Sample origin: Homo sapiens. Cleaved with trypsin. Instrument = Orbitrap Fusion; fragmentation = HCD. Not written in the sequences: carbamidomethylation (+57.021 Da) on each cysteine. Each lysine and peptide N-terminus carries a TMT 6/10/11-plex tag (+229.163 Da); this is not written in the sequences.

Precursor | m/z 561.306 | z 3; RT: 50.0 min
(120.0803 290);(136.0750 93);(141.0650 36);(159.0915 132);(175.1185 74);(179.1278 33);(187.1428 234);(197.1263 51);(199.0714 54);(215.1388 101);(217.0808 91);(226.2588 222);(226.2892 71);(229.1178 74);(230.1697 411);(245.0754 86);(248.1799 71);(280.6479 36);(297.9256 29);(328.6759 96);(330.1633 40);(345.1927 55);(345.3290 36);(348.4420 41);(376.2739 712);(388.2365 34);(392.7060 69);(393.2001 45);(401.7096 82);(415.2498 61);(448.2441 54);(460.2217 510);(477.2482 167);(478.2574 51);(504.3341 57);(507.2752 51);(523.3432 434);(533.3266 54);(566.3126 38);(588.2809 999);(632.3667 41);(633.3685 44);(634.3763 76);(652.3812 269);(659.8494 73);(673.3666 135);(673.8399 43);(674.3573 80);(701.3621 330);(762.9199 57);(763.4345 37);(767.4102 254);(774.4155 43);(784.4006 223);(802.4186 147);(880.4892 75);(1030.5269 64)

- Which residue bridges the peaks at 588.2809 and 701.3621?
  The gap equals 113.0812 and corresponds to leucine or isoleucine (L/I), which has a residue mass of 113.0841.

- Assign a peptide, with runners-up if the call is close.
  DDQITLDEFK (confidence 99%)

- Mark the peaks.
  120.0803 immonium F; 187.1428 int IT-CO; 197.1263 int IT-H2O; 215.1388 int IT; 217.0808 int DE-CO; 229.1178 int LD; 230.1697 whole tag; 245.0754 int DE; 330.1633 int TLD; 345.1927 b1; 376.2739 y1; 460.2217 b2; 523.3432 y2; 588.2809 b3; 634.3763 y3-H2O; 652.3812 y3; 673.3666 a4; 701.3621 b4; 767.4102 y4; 774.4155 a5; 784.4006 b5-H2O; 802.4186 b5; 880.4892 y5; 1030.5269 b7

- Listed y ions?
  y1, y2, y3, y4 and y5.

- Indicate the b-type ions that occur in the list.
  b1, b2, b3, b4, b5 and b7.

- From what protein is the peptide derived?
  Visinin-like protein 1 (VSNL1, P62760), residues 163 to 172.